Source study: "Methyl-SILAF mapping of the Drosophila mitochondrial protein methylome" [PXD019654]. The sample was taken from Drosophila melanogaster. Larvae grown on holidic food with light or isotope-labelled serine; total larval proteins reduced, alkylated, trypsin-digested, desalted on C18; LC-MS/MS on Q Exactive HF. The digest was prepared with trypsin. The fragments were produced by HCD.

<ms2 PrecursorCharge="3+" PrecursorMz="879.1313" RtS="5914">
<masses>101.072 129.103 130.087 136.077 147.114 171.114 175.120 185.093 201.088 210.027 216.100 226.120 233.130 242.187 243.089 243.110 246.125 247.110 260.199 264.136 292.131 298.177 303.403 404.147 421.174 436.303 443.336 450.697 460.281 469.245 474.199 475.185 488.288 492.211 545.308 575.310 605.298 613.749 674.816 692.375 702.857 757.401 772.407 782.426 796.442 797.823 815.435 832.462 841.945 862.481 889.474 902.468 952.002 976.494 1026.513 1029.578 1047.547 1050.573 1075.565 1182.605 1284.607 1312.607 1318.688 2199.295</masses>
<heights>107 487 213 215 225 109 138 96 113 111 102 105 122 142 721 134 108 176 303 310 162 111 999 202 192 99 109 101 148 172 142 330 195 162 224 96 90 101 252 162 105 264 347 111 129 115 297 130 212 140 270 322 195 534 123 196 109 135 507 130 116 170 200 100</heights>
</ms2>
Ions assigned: 976.494 y9; 1075.565 y10; 129.103 y1-H2O; 772.407 y14++; 475.185 b4-NH3; 902.468 y16++; 264.136 a2; 260.199 y2; 815.435 b7-NH3; 889.474 y8; 147.114 y1; 136.077 Imm-Y; 130.087 y1-NH3; 404.147 b3-NH3; 1318.688 y12; 488.288 internal KVPY; 952.002 y17++; 421.174 b3; 469.245 internal PQDK; 492.211 b4; 292.131 b2; 460.281 y4; 474.199 b4-H2O; 242.187 y2-H2O; 832.462 b7; 201.088 internal EA; 101.072 a1; 226.120 internal PQ; 216.100 internal SQ; 575.310 y5; 605.298 b5
Plausible peptides: {"QYEALKVPYPQDKVSSQVDAEIK": "99%"}
PTMs: none | Formula: C118H187N29O39 | Error: +6.8 ppm | Matched intensity: 54% | Cleavages seen: 15 of 22 | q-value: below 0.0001 | Source protein: ATP synthase subunit d, mitochondrial (ATPsynD, Q24251) | Position in protein: 73-95 | Stretches of unproven order: Q1-Y2, P8-Y9, P10-Q11, D12-K13, S16-V18, A20-E21